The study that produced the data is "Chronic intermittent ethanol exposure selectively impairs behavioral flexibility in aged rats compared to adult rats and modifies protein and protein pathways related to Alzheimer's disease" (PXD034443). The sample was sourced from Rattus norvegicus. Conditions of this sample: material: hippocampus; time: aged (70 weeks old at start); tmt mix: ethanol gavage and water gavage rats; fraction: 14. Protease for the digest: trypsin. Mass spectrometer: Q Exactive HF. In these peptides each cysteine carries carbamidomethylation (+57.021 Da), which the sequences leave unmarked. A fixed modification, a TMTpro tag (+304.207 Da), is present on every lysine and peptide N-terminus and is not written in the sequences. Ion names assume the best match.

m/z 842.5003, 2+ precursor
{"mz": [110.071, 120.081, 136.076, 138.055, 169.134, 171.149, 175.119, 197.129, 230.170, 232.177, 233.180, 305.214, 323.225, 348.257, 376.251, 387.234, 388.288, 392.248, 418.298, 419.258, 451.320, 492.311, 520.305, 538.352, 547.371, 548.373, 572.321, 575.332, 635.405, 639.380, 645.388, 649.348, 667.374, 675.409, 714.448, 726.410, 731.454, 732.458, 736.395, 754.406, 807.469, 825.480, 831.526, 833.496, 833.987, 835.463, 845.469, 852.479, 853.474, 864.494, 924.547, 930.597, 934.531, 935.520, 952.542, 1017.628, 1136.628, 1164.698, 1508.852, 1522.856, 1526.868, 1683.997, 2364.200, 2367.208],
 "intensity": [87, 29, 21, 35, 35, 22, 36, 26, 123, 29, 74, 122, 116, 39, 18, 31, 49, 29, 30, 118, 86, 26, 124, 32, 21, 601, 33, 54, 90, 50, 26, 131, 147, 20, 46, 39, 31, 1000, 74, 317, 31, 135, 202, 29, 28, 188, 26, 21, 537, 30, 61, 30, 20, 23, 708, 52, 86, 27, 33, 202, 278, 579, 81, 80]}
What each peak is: {"451.320": "y1+", "548.373": "y2+", "635.405": "y3+", "732.458": "y4+", "831.526": "y5+", "930.597": "y6+", "1017.628": "y7+", "1164.698": "y8+", "419.258": "b1+", "520.305": "b2+", "667.374": "b3+", "754.406": "b4+", "853.474": "b5+", "952.542": "b6+", "1136.628": "b8+", "714.448": "y4-H2O+", "736.395": "b4-H2O+", "835.463": "b5-H2O+", "934.531": "b6-H2O+", "935.520": "b6-NH3+", "492.311": "a2+", "639.380": "a3+", "726.410": "a4+", "825.480": "a5+", "924.547": "a6+", "833.496": "p-H2O++", "833.987": "p-NH3++", "1683.997": "p+", "169.134": "internal-VP-CO", "197.129": "internal-VP", "120.081": "Imm-F", "305.214": "whole tag"}
Peptide: NTFSVVPSPK [99%]
Modifications: only the fixed ones
Calculated monoisotopic mass: 1682.9853 Da
Measured neutral mass: 1682.986 Da
Peptide ends: one end was not made by the enzyme
Order not fixed by the main ion series: none